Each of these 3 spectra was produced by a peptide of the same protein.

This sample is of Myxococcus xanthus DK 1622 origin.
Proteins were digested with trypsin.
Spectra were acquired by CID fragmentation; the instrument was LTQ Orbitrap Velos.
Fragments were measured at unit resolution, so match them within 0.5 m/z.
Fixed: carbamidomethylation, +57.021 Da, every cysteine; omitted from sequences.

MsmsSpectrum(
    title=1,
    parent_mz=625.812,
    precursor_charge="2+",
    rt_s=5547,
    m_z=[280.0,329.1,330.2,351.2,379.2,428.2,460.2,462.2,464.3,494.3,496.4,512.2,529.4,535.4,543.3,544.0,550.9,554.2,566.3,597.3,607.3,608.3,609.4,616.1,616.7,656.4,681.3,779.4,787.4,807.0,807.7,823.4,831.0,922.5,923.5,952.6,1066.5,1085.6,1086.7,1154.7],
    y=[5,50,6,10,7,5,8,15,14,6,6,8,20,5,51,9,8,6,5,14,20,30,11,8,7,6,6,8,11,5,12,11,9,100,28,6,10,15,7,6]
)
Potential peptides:
1) VHNLPDFVYF 99%
Fragment ions:
329.1 y2
428.2 y3
787.4 y6
351.2 b3
464.3 b4
823.4 b7
922.5 b8
1085.6 b9
543.3 b5-H2O or b9 2+
616.7 p-H2O 2+
923.5 b8 iso1
1086.7 b9 iso1

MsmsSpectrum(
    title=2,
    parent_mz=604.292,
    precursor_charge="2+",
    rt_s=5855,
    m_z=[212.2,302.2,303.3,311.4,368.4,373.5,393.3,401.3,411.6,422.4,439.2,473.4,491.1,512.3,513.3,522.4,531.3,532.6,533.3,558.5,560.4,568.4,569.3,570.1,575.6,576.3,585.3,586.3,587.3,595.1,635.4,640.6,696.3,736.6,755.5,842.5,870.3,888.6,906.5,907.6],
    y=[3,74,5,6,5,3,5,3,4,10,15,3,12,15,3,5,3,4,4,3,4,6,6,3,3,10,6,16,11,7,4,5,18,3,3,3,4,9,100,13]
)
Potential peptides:
1) AFFSDQPIPW 99%
Fragment ions:
302.2 y2
512.3 y4
755.5 y6
842.5 y7
568.4 b5
696.3 b6
906.5 b8
888.6 b8-H2O
513.3 y4 iso1
907.6 b8 iso1

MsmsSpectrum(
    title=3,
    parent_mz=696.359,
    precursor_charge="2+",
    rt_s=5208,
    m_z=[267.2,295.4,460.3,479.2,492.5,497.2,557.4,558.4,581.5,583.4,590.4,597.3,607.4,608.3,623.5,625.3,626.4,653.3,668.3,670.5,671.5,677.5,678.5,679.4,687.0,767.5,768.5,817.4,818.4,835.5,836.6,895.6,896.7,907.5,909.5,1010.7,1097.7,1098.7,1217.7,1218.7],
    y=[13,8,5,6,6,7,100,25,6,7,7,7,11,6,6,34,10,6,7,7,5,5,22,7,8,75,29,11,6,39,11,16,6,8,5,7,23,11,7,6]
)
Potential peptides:
1) FFSDQPIPWVR 99%
Fragment ions:
460.3 y3
557.4 y4
670.5 y5
767.5 y6
895.6 y7
1010.7 y8
1097.7 y9
295.4 b2
497.2 b4
625.3 b5
835.5 b7
1217.7 b10
653.3 y5-NH3
479.2 b4-H2O
607.4 b5-H2O
817.4 b7-H2O
267.2 a2
597.3 a5
558.4 y4 iso1
626.4 b5 iso1
768.5 y6 iso1
836.6 b7 iso1
896.7 y7 iso1
1098.7 y9 iso1
1218.7 b10 iso1

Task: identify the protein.
Cytochrome c (MXAN_6078, Q1CZG0).

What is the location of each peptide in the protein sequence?
AFFSDQPIPW (108-117), FFSDQPIPWVR (109-119), VHNLPDFVYF (120-129).

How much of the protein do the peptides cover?
They cover 22 of 220 residues (10%).